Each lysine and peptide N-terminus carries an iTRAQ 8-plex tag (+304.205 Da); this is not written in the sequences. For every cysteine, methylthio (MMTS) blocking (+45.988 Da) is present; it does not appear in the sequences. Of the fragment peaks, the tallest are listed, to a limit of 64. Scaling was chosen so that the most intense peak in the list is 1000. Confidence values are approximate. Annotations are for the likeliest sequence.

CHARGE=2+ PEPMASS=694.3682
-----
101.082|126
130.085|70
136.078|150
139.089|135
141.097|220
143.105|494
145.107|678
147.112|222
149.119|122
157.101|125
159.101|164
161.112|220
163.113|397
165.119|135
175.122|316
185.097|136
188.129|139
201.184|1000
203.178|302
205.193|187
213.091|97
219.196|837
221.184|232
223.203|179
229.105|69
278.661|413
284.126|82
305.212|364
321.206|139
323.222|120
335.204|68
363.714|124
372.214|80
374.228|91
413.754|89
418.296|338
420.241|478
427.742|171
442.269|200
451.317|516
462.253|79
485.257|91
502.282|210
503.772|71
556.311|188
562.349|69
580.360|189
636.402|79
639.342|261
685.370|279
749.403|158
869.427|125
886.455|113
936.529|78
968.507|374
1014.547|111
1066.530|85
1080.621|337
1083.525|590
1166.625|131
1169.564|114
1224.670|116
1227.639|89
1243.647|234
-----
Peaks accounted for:
175.122 → y1 +R
502.282 → y4 +PMV
639.342 → y5 +H
869.427 → y7 +TE
968.507 → y8 +V
420.241 → b1 +D
749.403 → b4 +VTE
886.455 → b5 +H
485.257 → y4-NH3
685.370 → parent-H2O++
305.212 → intact tag
Top candidate: DVTEHPMVR
Confidence in the match: confident, 99%
Modified residues: only the fixed ones
Error: -1.0 ppm
Backbone bonds with an ion: 5 of 8
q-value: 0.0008
Residues whose order the peaks leave open: T3-E4, P6-V8

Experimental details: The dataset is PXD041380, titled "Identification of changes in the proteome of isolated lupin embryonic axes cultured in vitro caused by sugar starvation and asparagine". Organisms in this study: Lupinus albus and Lupinus mutabilis. Proteins were proteolysed with trypsin. Instrument = Q Exactive.